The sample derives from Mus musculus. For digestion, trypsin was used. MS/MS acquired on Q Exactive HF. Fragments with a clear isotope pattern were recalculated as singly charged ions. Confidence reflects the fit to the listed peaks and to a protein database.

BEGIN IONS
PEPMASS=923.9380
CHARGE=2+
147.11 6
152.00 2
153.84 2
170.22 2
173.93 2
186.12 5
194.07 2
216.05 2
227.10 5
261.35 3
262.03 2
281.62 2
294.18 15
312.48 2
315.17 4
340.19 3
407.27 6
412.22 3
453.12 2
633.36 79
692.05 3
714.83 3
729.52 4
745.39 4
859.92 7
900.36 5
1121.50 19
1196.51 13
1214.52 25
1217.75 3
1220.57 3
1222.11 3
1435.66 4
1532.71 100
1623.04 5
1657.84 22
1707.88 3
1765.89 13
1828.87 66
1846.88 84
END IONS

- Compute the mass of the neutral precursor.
  1845.861 Da, found by subtracting 1.00728 from the m/z and multiplying the difference by 2.

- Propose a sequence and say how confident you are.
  {"EGKPTNVEEDDPELFK": 0.99}

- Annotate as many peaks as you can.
  147.11: y1
186.12: int GK
227.10: int PE
294.18: y2
315.17: b3
340.19: int PEL
407.27: y3
412.22: b4
633.36: y5
1121.50: y9
1196.51: b11-H2O
1214.52: b11
1220.57: y10
1435.66: y12
1532.71: y13
1846.88: prec

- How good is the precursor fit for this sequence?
  Taking 923.9389 as the calculated m/z, the error equals -1.0 ppm.